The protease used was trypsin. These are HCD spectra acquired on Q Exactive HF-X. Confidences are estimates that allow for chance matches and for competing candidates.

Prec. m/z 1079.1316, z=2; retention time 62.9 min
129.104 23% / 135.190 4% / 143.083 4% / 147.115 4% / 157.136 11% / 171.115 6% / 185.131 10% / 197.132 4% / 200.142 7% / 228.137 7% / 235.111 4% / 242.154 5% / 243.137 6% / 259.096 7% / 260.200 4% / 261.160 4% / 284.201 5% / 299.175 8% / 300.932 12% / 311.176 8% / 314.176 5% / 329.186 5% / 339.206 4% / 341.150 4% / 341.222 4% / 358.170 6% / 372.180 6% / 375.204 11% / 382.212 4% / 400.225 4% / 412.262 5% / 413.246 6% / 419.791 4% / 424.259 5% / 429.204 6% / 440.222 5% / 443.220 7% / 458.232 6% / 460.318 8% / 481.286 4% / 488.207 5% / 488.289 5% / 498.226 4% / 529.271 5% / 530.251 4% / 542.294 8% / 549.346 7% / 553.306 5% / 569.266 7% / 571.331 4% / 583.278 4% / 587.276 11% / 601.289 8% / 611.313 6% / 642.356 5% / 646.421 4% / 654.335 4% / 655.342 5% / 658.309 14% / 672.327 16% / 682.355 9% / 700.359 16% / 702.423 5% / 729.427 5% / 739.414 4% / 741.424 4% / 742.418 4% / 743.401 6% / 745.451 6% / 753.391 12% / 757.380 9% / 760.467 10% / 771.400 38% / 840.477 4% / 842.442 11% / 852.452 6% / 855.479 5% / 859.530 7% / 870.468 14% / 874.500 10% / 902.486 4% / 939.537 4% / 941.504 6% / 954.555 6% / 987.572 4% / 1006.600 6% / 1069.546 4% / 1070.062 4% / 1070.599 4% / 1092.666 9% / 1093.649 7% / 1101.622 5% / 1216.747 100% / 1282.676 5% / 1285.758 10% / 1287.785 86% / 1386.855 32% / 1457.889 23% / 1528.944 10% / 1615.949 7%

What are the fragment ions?
147.115,y1
260.200,y2
460.318,y4
646.421,y6
760.467,y7
859.530,y8
1006.600,y9
1216.747,y11
1287.785,y12
1386.855,y13
1457.889,y14
1528.944,y15
1615.949,y16
171.115,b2
284.201,b3
413.246,b4
542.294,b5
700.359,b7
771.400,b8
870.468,b9
941.504,b10
129.104,y1-H2O
611.313,b6-H2O
682.355,b7-H2O
753.391,b8-H2O
852.452,b9-H2O
743.401,a8
143.083,internal-AA
157.136,internal-AI-CO
185.131,internal-AI
242.154,internal-AAV
243.137,internal-IE
259.096,internal-EE
314.176,internal-AIE
329.186,internal-SAAV
339.206,internal-AVAP
372.180,internal-IEE
400.225,internal-VNSV
443.220,internal-AIEE
571.331,internal-PLFVN

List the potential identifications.
VAIEESAAVAPLFVNSVTVLK
Estimated probability: 0.99

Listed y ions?
y1, y2, y4, y6, y7, y8, y9, y11, y12, y13, y14, y15 and y16.